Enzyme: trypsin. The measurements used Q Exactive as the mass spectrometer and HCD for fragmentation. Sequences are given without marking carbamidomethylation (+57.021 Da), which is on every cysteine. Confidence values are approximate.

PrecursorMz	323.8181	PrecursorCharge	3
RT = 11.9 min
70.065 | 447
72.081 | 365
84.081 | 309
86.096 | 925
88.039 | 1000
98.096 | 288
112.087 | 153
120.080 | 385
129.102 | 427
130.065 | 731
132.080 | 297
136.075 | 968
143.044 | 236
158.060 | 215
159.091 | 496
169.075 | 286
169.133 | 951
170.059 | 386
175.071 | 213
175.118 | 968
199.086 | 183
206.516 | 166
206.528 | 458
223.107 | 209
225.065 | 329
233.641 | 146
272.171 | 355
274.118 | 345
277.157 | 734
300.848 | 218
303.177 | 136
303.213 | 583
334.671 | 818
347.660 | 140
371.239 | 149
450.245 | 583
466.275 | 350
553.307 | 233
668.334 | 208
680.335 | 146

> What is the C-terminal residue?
R, arginine.

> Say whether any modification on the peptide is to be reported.
No reportable modification.

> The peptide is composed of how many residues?
Number of residues: 7.

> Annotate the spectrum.
* 175.118 = y1 +R
* 303.213 = y2 +K
* 466.275 = y3 +Y
* 233.641 = y3^2
* 553.307 = y4 +S
* 277.157 = y4^2
* 668.334 = y5 +D
* 334.671 = y5^2
* 88.039 = a1
* 274.118 = a2
* 84.081 = imm. K-NH3
* 112.087 = imm. R-NH3
* 136.075 = imm. Y
* 159.091 = imm. W

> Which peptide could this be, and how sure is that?
DWDSYKR 99%